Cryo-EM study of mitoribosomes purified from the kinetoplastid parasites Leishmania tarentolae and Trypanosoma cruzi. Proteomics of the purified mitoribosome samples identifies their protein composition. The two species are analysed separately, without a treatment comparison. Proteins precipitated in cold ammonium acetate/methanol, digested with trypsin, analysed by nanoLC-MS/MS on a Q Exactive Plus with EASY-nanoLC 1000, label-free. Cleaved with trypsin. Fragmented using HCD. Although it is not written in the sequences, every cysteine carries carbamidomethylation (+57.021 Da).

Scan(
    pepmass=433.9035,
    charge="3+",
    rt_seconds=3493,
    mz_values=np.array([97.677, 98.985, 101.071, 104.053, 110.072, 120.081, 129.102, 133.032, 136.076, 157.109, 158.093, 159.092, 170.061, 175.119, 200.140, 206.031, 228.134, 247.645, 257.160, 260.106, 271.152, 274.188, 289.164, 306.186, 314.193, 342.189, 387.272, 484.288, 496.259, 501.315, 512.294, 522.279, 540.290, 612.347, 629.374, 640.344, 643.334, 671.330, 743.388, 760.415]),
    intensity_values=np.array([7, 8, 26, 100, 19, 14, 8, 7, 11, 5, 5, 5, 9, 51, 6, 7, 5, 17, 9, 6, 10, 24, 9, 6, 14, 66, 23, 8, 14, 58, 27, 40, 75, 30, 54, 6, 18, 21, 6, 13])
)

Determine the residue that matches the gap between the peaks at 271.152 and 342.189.
The gap amounts to 71.037; the matching residue is alanine (A) at residue mass 71.037.

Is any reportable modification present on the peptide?
Negative.

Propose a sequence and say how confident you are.
RNAPTMQNLVR
Probability: 99%

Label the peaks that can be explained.
Imm-Q 101.071; Imm-M 104.053; y1-18 157.109; y1-17 158.093; y1 175.119; internal NL-28 200.140; internal NL 228.134; y2-17 257.160; internal MQ 260.106; b2 271.152; y2 274.188; a3 314.193; b3 342.189; y3 387.272; y4-17 484.288; y4 501.315; a5 512.294; b5-18 522.279; b5 540.290; y5-17 612.347; y5 629.374; a6 643.334; b6 671.330; y6-17 743.388; y6 760.415

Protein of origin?
Dehydrogenase-like protein (LtaPh_2510800, A0A640KNF0, Leishmania tarentolae), residues 237 to 247.

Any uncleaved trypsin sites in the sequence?
Missed after R1; count 1.

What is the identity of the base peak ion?
m/z 104.053 is due to Imm-M, that is, the immonium ion of methionine.

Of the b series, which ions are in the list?
b2, b3, b5 and b6.